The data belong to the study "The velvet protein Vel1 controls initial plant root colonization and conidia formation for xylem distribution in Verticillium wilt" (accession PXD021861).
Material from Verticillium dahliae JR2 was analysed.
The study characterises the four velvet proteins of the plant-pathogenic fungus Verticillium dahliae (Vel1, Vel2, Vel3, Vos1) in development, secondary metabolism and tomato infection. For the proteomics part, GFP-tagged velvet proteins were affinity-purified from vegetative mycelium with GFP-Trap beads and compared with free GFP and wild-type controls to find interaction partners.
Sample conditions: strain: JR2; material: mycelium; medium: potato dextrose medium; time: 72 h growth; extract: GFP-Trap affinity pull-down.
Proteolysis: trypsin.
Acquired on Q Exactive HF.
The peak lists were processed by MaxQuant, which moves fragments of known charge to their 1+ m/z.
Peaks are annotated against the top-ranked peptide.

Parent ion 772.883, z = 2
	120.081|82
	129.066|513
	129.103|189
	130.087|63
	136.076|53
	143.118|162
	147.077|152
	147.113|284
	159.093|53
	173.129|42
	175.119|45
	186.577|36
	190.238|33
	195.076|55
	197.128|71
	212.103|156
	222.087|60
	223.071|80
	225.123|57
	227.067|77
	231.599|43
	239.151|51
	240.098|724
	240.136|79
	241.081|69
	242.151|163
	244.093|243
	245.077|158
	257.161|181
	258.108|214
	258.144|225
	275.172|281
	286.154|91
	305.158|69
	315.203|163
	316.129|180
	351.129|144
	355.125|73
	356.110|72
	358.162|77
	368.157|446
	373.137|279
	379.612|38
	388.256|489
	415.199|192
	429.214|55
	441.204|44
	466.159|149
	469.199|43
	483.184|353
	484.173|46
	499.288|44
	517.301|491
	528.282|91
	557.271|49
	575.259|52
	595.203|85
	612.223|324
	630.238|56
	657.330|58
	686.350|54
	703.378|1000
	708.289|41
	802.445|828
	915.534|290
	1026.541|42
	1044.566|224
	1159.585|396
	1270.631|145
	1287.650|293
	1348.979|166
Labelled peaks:
y1-H2O 129.103
y1-NH3 130.087
y1 147.113
immonium W 159.093
internal DE-H2O 227.067
b2-H2O 240.098
b2-NH3 241.081
internal LQ 242.151
internal QD 244.093
internal DE 245.077
y2-H2O 257.161
b2 258.108
y2-NH3 258.144
y2 275.172
internal VW 286.154
internal WE 316.129
internal QDE-H2O 355.125
internal DEI 358.162
b3-H2O 368.157
internal QDE 373.137
y3 388.256
internal VWE 415.199
internal WEL 429.214
b4-H2O 483.184
b4-NH3 484.173
y4-H2O 499.288
y4 517.301
internal EIVW 528.282
internal WELQ 557.271
b5-H2O 612.223
b5 630.238
y5-NH3 686.350
y5 703.378
y6 802.445
y7 915.534
y8 1044.566
y10-NH3 1270.631
y10 1287.650
Leading candidate: EQQDEIVWELQK
How sure: high, 99%
Modifications: none | Elemental formula: C68H105N17O24 | Monoisotopic mass: 1543.7518 Da | Intensity explained: 73% | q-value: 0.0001 | Taxon: Verticillium dahliae | Measured neutral mass: 1543.751 Da | Stretches of unproven order: E1-Q2, Q3-D4